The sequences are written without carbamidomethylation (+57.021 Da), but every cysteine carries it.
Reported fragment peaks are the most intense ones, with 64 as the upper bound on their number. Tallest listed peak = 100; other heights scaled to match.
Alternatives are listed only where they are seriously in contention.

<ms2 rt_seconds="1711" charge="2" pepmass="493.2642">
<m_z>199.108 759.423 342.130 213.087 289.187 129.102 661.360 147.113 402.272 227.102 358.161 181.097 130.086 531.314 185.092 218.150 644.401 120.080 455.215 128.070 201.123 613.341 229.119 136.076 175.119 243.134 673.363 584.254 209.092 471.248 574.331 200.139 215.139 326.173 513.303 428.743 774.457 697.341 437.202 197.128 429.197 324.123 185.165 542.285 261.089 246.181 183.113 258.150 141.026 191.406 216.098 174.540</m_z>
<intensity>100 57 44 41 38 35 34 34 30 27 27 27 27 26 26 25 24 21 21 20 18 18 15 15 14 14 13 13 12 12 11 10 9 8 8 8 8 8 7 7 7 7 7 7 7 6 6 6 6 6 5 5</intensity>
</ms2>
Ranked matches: {"[Delta:H(2)C(2)]-EADLELAAK": 0.90}
Modifications: an acetaldehyde adduct on the N-terminus
Calculated monoisotopic mass: 984.5128 Da
Mass error: +1.1 ppm
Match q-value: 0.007
Measured neutral mass: 984.514 Da
Order not shown by the fragments: E1-A2
Peak identities: 128.070 (a1); 129.102 (y1-18); 130.086 (y1-17); 147.113 (y1); 199.108 (a2); 200.139 (y2-18); 201.123 (y2-17); 209.092 (b2-18); 215.139 (internal LE-28); 218.150 (y2); 227.102 (b2); 229.119 (internal DL); 243.134 (internal LE); 289.187 (y3); 324.123 (b3-18); 342.130 (b3); 358.161 (internal DLE); 402.272 (y4); 429.197 (internal ADLE); 437.202 (b4-18); 455.215 (b4); 471.248 (internal DLEL); 513.303 (y5-18); 531.314 (y5); 584.254 (b5); 644.401 (y6); 697.341 (b6); 759.423 (y7)

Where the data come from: The proteins underwent trypsin digestion. Tandem mass spectra were obtained on Q Exactive HF by means of HCD fragmentation.